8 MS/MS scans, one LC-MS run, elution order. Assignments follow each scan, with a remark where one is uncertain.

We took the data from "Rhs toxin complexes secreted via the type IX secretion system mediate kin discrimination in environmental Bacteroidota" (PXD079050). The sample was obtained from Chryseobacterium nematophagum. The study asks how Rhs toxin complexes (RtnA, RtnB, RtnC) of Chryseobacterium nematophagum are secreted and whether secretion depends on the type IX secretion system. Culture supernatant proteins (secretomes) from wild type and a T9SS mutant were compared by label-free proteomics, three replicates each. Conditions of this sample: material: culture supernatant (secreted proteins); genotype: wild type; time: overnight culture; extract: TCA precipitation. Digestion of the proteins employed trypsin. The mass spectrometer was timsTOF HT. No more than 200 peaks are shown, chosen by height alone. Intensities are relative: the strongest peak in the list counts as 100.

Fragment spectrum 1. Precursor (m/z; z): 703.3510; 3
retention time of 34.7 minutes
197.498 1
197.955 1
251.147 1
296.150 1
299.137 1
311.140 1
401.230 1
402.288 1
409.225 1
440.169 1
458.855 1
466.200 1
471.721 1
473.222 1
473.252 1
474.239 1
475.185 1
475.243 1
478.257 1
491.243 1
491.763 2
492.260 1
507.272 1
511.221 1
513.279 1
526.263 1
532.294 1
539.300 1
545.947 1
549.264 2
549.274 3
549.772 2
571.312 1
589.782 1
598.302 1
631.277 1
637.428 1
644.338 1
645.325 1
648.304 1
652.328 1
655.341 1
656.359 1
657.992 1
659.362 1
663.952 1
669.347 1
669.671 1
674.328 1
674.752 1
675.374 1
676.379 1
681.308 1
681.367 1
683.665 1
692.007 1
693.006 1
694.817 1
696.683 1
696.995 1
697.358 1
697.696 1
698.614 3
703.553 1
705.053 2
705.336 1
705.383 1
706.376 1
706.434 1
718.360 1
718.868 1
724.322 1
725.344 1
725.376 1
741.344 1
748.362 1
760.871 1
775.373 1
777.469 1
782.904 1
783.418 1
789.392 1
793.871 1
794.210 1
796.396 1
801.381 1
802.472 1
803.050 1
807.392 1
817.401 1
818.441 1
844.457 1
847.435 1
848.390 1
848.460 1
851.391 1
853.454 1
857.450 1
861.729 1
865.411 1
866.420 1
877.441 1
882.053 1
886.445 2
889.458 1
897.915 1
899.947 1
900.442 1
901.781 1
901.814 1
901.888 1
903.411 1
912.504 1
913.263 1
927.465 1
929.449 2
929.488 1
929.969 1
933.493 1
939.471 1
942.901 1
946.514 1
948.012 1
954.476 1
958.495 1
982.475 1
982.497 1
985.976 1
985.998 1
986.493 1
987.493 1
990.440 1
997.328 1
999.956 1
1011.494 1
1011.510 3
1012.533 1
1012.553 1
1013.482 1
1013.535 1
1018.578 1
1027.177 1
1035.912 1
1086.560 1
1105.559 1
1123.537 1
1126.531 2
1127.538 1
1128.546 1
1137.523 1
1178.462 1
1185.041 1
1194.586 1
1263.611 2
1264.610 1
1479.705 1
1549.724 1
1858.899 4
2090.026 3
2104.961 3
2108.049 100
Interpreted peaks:
y6	801.381
y8 +PL	1011.510
y9 +D	1126.531
y10 +H	1263.611
y11(2+) +W	725.344
y12(2+) +A	760.871
y13(2+) +L	817.401
y15(2+) +SH	929.449
y16(2+) +L	985.998
b2 +HL	251.147
b6	659.362
b8 +WH	982.497
b8(2+)	491.763
b9(2+) +D	549.264
b10 +P	1194.586
b12(2+) +LQ	718.360
b15(2+) +EAY	899.947
y4-18	526.263
b11-18(2+)	645.325
p-18(3+)	697.358
b8(2+) isotope	492.260
p-18(3+) isotope	697.696
b15(2+) isotope	900.442
y16(2+) isotope	986.493
y9 isotope	1127.538
y9 2nd isotope	1128.546
y10 isotope	1264.610
Rank 1: HLSHLAWHDPLQEAYYK
Chance of being right: 90%
PTMs: none
Molecular formula: C99H138N26O26
Theoretical neutral mass: 2107.0276 Da
Explained intensity: 12%

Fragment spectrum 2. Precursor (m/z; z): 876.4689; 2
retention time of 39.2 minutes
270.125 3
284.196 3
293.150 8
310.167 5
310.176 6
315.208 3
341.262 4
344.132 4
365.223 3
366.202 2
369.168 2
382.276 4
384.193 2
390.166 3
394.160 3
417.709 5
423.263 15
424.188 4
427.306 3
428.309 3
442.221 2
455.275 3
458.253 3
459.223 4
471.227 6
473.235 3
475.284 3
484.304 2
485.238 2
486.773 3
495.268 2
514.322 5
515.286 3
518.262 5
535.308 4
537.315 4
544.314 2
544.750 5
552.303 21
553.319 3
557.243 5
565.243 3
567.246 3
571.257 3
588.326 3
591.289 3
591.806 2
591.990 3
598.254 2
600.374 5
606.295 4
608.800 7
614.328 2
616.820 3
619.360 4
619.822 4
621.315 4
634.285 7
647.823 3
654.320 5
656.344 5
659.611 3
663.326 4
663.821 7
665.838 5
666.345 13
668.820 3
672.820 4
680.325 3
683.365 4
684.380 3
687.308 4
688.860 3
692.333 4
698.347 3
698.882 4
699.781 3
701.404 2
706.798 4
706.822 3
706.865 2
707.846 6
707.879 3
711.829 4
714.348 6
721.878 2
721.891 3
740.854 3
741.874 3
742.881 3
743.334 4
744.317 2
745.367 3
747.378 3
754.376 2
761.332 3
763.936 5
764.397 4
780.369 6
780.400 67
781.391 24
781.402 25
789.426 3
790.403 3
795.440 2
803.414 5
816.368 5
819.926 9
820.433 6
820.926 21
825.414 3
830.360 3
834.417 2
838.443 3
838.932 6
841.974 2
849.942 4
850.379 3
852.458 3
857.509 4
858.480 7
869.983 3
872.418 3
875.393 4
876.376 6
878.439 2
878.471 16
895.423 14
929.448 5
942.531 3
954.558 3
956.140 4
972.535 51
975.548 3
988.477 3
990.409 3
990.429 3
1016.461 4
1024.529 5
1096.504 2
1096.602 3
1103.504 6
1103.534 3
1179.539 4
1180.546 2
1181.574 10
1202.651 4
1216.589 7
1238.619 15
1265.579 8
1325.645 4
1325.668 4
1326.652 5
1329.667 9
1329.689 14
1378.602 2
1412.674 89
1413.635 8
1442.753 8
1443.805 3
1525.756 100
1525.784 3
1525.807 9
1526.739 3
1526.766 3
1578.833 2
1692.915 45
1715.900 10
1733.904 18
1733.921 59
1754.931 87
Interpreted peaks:
y2 +YK	310.176
y3 +L	423.263
y4 +E	552.303
y6 +PM	780.400
y7 +D	895.423
y10 +GTK	1181.574
y10(2+)	591.289
y11 +G	1238.619
y12 +S	1325.645
y12(2+)	663.326
y13 +S	1412.674
y14 +L	1525.756
y15(2+) +L	819.926
b5	514.322
b9	857.509
b10 +D	972.535
b10(2+)	486.773
b13 +PME	1329.667
b14 +L	1442.753
b14(2+)	721.878
b15(2+) +Y	803.414
y2-17	293.150
y12-18(2+)	654.320
y14-18(2+)	754.376
b12-18(2+)	591.806
b13-18(2+)	656.344
PMEL internal	471.227
y6 isotope	781.402
y15(2+) isotope	820.433
y12 isotope	1326.652
Rank 1: ILLSSGGTKDPMELYK
Chance of being right: 99%
PTMs: none
Molecular formula: C78H130N18O25S
Theoretical neutral mass: 1750.9175 Da
Explained intensity: 40%

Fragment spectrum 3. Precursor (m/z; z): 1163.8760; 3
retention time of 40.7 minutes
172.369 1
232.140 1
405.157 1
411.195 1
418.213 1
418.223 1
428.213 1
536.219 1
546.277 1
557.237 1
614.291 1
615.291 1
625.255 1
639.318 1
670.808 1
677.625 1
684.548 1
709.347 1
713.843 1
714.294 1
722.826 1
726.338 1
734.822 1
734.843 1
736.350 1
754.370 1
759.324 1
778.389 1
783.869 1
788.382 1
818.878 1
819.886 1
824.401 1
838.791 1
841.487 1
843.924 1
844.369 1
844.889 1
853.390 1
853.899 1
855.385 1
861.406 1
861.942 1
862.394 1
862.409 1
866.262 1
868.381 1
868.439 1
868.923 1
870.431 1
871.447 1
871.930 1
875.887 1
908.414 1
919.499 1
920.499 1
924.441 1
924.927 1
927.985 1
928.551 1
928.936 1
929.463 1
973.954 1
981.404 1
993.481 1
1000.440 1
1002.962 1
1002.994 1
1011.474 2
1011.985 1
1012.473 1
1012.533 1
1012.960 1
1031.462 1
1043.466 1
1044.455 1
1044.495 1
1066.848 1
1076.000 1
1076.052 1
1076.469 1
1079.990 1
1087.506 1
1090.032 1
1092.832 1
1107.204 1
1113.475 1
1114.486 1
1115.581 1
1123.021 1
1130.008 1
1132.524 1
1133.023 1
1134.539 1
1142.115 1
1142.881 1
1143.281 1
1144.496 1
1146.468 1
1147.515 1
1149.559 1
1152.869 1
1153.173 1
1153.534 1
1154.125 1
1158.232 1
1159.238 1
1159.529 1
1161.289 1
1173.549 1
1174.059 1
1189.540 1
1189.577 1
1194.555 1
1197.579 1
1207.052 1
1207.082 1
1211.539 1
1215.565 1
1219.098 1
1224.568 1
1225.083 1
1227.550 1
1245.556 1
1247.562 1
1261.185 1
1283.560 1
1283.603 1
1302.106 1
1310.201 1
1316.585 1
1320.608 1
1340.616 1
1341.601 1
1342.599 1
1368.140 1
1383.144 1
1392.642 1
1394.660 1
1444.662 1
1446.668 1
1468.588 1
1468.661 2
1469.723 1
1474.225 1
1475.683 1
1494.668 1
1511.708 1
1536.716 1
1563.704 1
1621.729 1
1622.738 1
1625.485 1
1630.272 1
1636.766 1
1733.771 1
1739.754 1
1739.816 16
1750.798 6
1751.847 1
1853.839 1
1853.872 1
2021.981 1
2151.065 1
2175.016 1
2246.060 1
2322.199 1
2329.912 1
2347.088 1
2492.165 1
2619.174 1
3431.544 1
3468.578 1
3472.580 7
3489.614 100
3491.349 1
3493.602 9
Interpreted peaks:
y2 +GR	232.140
y3 +W	418.223
y4 +Q	546.277
y5 +Y	709.347
y8 +GNY	1043.466
y9 +T	1144.496
y10 +T	1245.556
y11 +A	1316.585
y12 +Q	1444.662
y12(2+)	722.826
y15 +PPT	1739.816
y16 +N	1853.839
y18 +PA	2021.981
y18(2+)	1011.474
y20(2+) +NQ	1132.524
y22 +DI	2492.165
b3 +AWM[+15.9949]	405.157
b10	1113.475
b10(2+)	557.237
b12 +IN	1340.616
b12(2+)	670.808
b13 +Q	1468.661
b13(2+)	734.843
b15 +PA	1636.766
b15(2+)	818.878
b16 +N	1750.798
b16(2+)	875.887
b17(2+) +P	924.441
b20(2+) +PTQ	1087.506
b21(2+) +A	1123.021
b22(2+) +T	1173.549
b28(2+)	1536.716
y6-17	855.385
y10-18	1227.550
y10-18(2+)	614.291
y12-18(2+)	713.843
y15-18(2+)	861.406
y18-17(2+)	1002.962
y20-18	2246.060
y24-17(2+)	1302.106
b5-18	625.255
b16-17	1733.771
b23-17(2+)	1215.565
p	3489.614
y18(2+) isotope	1011.985
b10 isotope	1114.486
y20(2+) isotope	1133.023
b22(2+) isotope	1174.059
Rank 1: AWM[+15.9949]THNLGADINQPANPPTQATTGNYYQWGR
Chance of being right: 60%
Lower-ranked matches: none of these (confidence 40%)

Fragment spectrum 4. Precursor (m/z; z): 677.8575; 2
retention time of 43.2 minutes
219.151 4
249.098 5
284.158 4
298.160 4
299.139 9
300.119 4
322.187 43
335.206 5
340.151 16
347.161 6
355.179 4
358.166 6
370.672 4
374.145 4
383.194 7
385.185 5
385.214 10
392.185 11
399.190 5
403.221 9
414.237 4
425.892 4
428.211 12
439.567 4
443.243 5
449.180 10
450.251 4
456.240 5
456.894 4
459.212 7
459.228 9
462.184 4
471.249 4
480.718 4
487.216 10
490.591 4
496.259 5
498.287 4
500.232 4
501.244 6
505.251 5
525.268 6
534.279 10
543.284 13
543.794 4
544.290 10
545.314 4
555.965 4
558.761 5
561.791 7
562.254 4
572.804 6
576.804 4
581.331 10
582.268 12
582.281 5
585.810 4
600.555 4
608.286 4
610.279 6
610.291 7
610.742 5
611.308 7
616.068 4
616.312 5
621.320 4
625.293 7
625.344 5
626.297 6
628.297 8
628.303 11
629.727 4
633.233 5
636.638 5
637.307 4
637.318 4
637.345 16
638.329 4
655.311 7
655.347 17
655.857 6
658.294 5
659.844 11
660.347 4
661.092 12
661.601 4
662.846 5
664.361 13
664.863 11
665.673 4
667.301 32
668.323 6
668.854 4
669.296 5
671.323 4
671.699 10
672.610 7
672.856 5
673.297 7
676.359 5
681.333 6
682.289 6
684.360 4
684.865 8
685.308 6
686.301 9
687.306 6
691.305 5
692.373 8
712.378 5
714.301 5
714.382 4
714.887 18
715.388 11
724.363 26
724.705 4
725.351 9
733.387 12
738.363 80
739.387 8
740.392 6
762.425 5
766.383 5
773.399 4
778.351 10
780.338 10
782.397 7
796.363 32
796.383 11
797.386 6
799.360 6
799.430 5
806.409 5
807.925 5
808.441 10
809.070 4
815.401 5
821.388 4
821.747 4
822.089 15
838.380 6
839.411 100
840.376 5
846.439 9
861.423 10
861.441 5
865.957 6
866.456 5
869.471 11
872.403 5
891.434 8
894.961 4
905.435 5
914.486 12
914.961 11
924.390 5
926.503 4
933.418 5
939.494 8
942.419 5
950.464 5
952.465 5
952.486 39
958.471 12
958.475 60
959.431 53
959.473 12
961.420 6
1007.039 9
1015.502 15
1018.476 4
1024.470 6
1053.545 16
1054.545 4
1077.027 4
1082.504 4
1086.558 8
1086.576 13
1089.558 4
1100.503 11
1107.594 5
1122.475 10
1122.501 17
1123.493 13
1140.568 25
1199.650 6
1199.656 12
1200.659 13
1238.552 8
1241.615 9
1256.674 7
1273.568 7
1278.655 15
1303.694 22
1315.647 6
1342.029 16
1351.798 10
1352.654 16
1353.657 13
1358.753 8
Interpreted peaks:
y2 +FR	322.187
y4 +EM	582.268
y5 +V	681.333
y6 +G	738.363
y7 +T	839.411
y8 +I	952.486
y9 +T	1053.545
y10 +S	1140.568
y11 +T	1241.615
y11(2+)	621.320
b4	403.221
y7-18	821.388
y10-18(2+)	561.791
b3-18	284.158
b4-18	385.214
b5-18	498.287
b10-18	1015.502
p-18(2+)	668.854
y9 isotope	1054.545
Rank 1: LTSTITGVEMFR
Chance of being right: 99%
PTMs: none
Molecular formula: C59H99N15O19S
Theoretical neutral mass: 1353.6962 Da
Explained intensity: 21%
Protein match: Elongation factor Tu (tuf, A0A3M7TJ53)
Residues: 253-264
Species: Chryseobacterium nematophagum

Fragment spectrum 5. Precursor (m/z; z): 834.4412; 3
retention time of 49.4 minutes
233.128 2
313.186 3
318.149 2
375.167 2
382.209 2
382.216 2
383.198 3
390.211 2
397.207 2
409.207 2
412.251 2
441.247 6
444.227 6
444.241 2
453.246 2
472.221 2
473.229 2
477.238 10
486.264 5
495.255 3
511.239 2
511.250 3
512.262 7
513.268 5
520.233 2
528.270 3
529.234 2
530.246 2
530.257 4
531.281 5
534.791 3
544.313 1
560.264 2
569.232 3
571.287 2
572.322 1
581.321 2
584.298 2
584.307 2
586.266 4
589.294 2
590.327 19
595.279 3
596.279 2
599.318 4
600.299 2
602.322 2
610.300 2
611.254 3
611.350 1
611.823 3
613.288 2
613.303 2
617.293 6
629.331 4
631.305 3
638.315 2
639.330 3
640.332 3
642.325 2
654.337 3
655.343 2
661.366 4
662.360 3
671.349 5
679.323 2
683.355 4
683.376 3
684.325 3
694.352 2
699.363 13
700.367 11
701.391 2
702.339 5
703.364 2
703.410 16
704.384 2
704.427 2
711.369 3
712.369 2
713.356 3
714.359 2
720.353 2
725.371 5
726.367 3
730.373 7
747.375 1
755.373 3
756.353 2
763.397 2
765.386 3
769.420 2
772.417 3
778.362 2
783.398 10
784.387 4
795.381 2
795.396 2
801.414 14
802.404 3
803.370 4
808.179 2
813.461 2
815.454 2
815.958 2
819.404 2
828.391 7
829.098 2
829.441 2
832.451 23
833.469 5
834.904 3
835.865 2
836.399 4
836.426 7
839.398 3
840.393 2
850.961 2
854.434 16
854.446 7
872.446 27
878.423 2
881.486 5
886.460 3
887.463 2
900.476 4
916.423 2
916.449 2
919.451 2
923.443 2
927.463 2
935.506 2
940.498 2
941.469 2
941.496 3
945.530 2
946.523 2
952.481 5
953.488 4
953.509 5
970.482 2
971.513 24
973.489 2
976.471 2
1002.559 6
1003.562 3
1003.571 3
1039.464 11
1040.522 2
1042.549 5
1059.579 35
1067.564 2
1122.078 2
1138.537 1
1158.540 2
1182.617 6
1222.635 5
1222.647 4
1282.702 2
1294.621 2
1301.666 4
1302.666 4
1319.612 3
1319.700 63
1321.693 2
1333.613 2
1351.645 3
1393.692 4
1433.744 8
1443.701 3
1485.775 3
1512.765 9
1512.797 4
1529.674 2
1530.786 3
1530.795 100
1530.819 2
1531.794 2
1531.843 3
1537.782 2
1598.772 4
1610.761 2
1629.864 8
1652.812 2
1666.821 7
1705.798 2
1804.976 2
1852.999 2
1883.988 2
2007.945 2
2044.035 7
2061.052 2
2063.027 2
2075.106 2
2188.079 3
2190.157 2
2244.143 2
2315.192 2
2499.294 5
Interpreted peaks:
y3 +NTR	390.211
y4 +S	477.238
y5 +L	590.327
y6 +I	703.410
y7 +E	832.451
y8 +L	945.530
y9 +G	1002.559
y10 +G	1059.579
y11 +Y	1222.647
y11(2+)	611.823
y12 +P	1319.700
y13 +N	1433.744
y14 +P	1530.795
y15 +V	1629.864
y16(2+) +A	850.961
y20	2061.052
b4	313.186
b5 +Q	441.247
b6 +S	528.270
b7 +A	599.318
b9 +TT	801.414
b10 +A	872.446
b11 +V	971.513
b13 +PN	1182.617
y5-18	572.322
y10-17	1042.549
y12-18	1301.666
y12-17	1302.666
y14-18	1512.765
y20-17	2044.035
y22-17(2+)	1122.078
b6-17	511.250
b9-18	783.398
b9-17	784.387
b10-18	854.434
b11-18	953.509
b18-17	1652.812
NPY internal	375.167
AVPN internal	382.209
PNPY internal	472.221
PNPYGG internal	586.266
PYGGLE internal	617.293
y9 isotope	1003.562
y9 isotope	1003.571
y14 isotope	1531.794
Rank 1: AVAAQSATTAVPNPYGGLEILSNTR
Chance of being right: 99%
PTMs: none
Molecular formula: C108H177N31O37
Theoretical neutral mass: 2500.2922 Da
Explained intensity: 52%
Protein match: SusC/RagA family TonB-linked outer membrane protein (D1632_03595, A0A3M7LG26)
Residues: 422-446
Species: Chryseobacterium nematophagum

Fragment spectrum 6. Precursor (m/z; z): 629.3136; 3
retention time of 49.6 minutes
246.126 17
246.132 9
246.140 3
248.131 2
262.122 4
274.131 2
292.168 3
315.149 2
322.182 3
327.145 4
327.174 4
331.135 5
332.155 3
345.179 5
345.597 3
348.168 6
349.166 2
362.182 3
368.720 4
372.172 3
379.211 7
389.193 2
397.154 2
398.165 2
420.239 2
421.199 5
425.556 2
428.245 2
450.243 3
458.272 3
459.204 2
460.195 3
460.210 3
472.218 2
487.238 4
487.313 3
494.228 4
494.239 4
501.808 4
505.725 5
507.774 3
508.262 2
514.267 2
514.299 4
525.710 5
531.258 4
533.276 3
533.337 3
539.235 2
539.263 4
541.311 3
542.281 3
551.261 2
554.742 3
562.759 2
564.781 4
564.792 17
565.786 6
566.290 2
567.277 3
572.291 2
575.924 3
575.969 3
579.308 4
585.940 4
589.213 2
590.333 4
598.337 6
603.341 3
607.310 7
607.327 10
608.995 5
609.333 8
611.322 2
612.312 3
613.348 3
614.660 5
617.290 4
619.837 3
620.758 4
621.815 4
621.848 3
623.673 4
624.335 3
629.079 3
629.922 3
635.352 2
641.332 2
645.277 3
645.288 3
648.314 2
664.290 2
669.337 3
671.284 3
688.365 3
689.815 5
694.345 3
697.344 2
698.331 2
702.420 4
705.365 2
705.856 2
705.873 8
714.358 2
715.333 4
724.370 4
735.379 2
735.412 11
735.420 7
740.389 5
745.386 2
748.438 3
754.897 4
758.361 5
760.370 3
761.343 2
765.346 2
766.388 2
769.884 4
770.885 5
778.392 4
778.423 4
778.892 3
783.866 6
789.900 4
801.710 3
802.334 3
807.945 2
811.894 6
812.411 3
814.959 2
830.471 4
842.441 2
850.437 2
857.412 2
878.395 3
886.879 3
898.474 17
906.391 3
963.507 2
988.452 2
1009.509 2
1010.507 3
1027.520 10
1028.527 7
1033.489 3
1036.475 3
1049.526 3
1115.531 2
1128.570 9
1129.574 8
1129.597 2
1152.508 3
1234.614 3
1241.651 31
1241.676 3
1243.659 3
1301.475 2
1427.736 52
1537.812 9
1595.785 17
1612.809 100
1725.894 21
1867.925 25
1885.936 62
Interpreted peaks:
y2 +FR	322.182
y3 +G	379.211
y4 +D	494.239
y5 +I	607.327
y6 +K	735.412
y7 +Y	898.474
y8 +E	1027.520
y8(2+)	514.267
y9 +T	1128.570
y9(2+)	564.792
y10 +L	1241.651
y11 +W	1427.736
y11(2+)	714.358
y12(2+) +Q	778.392
y13 +G	1612.809
y14 +L	1725.894
y14(3+)	575.969
b4	459.204
b5 +W	645.277
b6 +L	758.361
b8 +TE	988.452
y3-17	362.182
y8-18	1009.509
y8-17	1010.507
y10-18(2+)	612.312
y11-18(2+)	705.365
y11-17(2+)	705.856
y12-17(2+)	769.884
y13-17	1595.785
a2	246.126
a5	617.290
p	1885.936
YK internal	292.168
y12(2+) isotope	778.892
y8 isotope	1028.527
y9 isotope	1129.574
Rank 1: C[+57.0215]LGQWLTEYKIDGFR
Chance of being right: 99%
PTMs: carbamidomethylation on C1
Molecular formula: C86H128N22O24S
Theoretical neutral mass: 1884.9193 Da
Explained intensity: 50%

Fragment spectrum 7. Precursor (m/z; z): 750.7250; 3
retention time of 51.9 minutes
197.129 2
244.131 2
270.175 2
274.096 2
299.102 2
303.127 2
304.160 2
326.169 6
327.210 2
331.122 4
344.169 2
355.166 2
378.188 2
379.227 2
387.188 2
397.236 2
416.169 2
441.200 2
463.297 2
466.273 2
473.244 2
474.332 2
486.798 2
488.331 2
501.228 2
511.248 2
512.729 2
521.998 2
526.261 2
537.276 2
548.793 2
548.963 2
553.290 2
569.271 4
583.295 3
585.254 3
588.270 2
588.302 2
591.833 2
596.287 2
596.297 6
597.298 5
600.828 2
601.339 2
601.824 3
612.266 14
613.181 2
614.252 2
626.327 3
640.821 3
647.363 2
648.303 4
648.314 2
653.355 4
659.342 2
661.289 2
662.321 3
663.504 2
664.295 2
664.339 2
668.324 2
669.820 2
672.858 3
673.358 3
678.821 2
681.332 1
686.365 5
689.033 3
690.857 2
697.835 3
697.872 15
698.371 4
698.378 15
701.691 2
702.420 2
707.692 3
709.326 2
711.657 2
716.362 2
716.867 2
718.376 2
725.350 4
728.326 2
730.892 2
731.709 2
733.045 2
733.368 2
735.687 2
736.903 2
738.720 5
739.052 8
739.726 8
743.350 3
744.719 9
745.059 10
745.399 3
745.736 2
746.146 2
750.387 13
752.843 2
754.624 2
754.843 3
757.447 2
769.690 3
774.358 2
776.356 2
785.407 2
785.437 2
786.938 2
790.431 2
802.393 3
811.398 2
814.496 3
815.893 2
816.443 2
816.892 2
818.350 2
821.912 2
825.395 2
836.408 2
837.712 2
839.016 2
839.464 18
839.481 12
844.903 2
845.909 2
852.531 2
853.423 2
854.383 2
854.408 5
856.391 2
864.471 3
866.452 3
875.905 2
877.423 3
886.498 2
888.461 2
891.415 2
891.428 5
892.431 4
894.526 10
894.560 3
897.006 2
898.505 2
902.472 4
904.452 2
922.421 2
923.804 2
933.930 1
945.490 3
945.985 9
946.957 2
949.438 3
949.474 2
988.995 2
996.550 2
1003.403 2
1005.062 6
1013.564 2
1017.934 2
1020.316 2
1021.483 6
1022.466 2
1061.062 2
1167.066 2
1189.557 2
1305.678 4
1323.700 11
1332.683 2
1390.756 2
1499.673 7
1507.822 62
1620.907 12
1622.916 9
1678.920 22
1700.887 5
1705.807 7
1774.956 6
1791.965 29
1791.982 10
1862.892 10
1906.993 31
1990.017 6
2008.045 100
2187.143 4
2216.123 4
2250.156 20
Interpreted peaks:
y4	474.332
y8	894.526
y11 +EYH	1323.700
y12(2+) +A	697.872
y13 +L	1507.822
y14 +I	1620.907
y15(2+) +G	839.464
y16 +N	1791.965
y17 +D	1906.993
y18 +T	2008.045
y19(2+) +I	1061.062
b7	743.350
b12(2+)	678.821
y9-18	1013.564
y11-18	1305.678
y11-18(2+)	653.355
y16-17	1774.956
y17-17(2+)	945.490
y18-18	1990.017
b3-18	326.169
b4-18	441.200
b6-18	612.266
b7-18	725.350
b12-18(2+)	669.820
p-18(3+)	744.719
p	2250.156
y12(2+) isotope	698.371
y12(2+) isotope	698.378
p-18(3+) isotope	745.059
p-18(3+) 2nd isotope	745.399
p-18(3+) 3rd isotope	745.736
Rank 1: EITDNGILAEYHYSGLLLTK
Chance of being right: 90%
PTMs: none
Molecular formula: C102H160N24O33
Theoretical neutral mass: 2249.1580 Da
Explained intensity: 48%

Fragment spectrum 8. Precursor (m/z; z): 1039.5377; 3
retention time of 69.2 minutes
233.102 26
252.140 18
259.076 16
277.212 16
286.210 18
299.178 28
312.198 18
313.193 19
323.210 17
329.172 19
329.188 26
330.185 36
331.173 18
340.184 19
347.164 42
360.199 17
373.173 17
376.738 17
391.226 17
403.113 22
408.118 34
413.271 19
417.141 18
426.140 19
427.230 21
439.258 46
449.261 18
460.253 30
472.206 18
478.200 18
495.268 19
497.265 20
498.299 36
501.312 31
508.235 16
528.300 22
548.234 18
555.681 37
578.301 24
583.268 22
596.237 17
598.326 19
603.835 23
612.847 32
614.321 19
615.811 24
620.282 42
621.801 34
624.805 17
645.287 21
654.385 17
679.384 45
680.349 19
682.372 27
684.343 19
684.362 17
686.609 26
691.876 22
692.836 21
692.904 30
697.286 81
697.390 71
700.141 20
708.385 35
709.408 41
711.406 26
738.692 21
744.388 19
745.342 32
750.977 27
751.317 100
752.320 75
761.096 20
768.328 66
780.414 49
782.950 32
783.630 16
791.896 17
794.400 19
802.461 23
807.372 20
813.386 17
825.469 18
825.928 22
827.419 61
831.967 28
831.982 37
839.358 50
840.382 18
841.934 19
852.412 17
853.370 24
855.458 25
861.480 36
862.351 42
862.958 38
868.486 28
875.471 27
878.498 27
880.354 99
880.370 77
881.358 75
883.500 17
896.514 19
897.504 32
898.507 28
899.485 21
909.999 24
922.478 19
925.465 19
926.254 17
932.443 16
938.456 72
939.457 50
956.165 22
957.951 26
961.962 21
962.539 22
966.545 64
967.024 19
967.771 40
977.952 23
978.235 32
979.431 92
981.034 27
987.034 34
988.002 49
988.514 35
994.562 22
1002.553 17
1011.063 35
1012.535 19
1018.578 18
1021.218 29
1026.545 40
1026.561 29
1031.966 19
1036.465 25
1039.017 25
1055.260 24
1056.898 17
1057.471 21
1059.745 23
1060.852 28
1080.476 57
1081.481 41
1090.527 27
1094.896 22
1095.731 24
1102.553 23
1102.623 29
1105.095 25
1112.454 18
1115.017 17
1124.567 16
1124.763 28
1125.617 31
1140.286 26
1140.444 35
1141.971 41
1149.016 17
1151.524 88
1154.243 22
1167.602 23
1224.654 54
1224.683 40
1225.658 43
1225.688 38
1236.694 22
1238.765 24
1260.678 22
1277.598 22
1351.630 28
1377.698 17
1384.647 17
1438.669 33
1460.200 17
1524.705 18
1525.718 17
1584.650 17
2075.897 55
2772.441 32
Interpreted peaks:
y3 +GDR	347.164
y4 +I	460.253
y5 +C[+57.0215]	620.282
y6 +M	751.317
y7 +E	880.370
y8 +V	979.431
y9 +T	1080.476
y10 +A	1151.524
y12 +SL	1351.630
y13 +S	1438.669
y15(2+) +IV	825.928
b3 +SLQ	329.188
b5 +PA	497.265
b6 +T	598.326
b7 +V	697.390
b9 +TV	897.504
b10 +E	1026.545
b11 +V	1125.617
b12 +V	1224.683
y7-18	862.351
y17-17(2+)	938.456
b7-18	679.384
b7-17	680.349
b8-18	780.414
y6 isotope	752.320
b9 isotope	898.507
y9 isotope	1081.481
b12 isotope	1225.688
Rank 1: SLQPATVTVEVVP[+15.9949]EIVSSLATVEMC[+57.0215]IGDR
Chance of being right: 99%
PTMs: oxidation on P13 and carbamidomethylation on C25
Molecular formula: C133H226N34O47S2
Theoretical neutral mass: 3115.5781 Da
Explained intensity: 24%